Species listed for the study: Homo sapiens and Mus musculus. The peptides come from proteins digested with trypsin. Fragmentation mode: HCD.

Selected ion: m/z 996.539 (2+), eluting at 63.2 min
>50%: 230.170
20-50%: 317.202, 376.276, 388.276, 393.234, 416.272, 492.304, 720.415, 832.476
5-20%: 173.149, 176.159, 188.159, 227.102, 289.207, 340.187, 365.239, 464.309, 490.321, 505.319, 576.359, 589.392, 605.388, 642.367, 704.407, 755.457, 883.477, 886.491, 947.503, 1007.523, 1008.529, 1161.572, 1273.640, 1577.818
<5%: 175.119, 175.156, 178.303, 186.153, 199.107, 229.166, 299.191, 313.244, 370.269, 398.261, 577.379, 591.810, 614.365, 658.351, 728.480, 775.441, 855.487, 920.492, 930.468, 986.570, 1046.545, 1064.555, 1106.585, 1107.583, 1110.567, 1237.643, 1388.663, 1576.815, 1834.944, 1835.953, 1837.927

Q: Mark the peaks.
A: y1 376.276, y2 505.319, y3 576.359, y6 920.492, y7 1007.523, y8 1106.585, y9 1237.643, y12 1576.815, b1 317.202, b2 416.272, b4 642.367, b5 755.457, b6 886.491, b2-H2O 398.261, a1 289.207, a2 388.276, internal PEL 340.187, cleaved tag 230.170, y7+i 1008.529, y8+i 1107.583

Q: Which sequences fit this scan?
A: (+229.16)-SVPELMVSSEQAEK(+229.16)
Conf.: very high, 99%